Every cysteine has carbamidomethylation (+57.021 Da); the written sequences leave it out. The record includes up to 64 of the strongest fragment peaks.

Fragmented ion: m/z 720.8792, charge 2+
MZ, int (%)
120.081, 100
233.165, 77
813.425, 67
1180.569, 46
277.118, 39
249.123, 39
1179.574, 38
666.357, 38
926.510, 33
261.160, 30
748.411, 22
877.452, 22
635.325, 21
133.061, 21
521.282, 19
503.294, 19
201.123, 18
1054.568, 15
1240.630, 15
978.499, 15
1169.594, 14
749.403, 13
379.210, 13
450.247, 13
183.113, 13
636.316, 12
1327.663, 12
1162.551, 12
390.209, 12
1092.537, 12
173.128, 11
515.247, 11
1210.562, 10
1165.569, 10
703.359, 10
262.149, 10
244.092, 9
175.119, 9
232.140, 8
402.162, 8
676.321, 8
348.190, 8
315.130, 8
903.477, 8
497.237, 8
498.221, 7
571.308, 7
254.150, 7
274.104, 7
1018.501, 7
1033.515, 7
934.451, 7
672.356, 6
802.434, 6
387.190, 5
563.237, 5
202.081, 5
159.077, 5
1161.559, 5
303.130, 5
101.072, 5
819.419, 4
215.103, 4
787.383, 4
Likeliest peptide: ISADQLFYLQSR
Assignment confidence: 0.99
Chemical formula: C65H101N17O20
Theoretical neutral mass: 1439.7409 Da
Share of listed intensity explained: 44%
Backbone bonds with an ion: 11 of 11
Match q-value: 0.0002
Neutral mass: 1439.744 Da
Ion assignments: y1 +R 175.12, y2 +S 262.15, y3 +Q 390.21, y4 +L 503.29, y5 +Y 666.36, y6 +F 813.43, y7 +L 926.51, y8 +Q 1054.57, y9 +D 1169.59, y10 +A 1240.63, y11 +S 1327.66, b2 +IS 201.12, b4 +AD 387.19, b5 +Q 515.25, b2-H2O 183.11, b3-H2O 254.15, b5-H2O 497.24, b5-NH3 498.22, a2 173.13, int. SA 159.08, int. DQ 244.09, int. SAD 274.10, int. ADQ 315.13, int. SADQ 402.16, immonium Q 101.07, immonium F 120.08
Likely interfering peptide: FLSNTELNAAFGR (2+), giving y2 232.14, b2 261.16, b3 348.19, y3 379.21, y4 450.25, y5 521.28, y6 635.33, y7 748.41, y8 877.45, y9 978.50, y10 1092.54, y11 1179.57

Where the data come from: The proteins had been digested by trypsin. Instrument = Q Exactive; fragmentation = HCD.